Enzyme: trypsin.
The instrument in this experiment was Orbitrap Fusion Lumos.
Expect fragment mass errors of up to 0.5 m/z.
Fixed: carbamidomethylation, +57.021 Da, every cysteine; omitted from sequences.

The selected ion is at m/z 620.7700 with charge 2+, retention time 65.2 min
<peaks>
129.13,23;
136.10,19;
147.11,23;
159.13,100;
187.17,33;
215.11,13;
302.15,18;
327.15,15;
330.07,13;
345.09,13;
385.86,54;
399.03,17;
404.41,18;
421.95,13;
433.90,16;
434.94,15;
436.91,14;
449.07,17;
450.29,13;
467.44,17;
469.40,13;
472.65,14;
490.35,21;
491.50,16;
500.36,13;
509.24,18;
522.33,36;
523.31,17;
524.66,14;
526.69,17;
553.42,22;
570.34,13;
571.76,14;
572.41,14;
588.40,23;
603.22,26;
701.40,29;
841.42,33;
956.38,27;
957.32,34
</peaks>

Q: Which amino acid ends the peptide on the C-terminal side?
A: It is arginine (R).

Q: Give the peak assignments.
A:
490.35 y4
701.40 y6 +PN
187.17 b2 +SV
302.15 b3 +D
385.86 y7-H3PO4^2
841.42 y8-H3PO4
956.38 y9-H3PO4
522.33 b5-H2O
159.13 a2
345.09 a4
571.76 parent-H3PO4^2
523.31 b5-H2O+i

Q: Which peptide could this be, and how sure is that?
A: SVDAS[+79.9663]PNDVTR - very strong, 98%